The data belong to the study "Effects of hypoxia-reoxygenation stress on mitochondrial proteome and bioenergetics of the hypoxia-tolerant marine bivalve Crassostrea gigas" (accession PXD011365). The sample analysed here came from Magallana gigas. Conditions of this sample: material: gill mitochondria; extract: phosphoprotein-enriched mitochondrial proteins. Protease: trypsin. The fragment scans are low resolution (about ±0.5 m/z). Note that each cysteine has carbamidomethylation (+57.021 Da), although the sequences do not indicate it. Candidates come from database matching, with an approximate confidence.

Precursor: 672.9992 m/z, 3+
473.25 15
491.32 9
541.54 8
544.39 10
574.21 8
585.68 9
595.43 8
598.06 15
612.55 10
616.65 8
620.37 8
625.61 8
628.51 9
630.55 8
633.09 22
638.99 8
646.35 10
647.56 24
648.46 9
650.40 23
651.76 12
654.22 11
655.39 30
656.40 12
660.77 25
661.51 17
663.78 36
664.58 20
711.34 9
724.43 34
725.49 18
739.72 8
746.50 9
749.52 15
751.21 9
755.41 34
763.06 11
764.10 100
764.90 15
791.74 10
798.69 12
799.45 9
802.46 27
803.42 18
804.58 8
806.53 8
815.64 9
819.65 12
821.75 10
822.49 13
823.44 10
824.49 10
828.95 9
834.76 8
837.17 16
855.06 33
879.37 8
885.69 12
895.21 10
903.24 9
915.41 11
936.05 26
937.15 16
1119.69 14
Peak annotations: 595.43 y5, 724.43 y6 +E, 764.10 y13++, 491.32 b4, 822.49 b7 +PYA, 647.56 b11++, 755.41 b13++ +ES, 473.25 b4-H2O, 725.49 y6 13C
Call: ETLFPYAEENVESFLTK
Match confidence: secure
Theoretical neutral mass: 2015.9728 Da | Error: +1.5 ppm | Explained intensity: 26% | Bond coverage: 5 of 16 | Precursor neutral mass: 2015.976 Da | Stretches of unproven order: E1-F4, P5-A7, E8-V11, F14-K17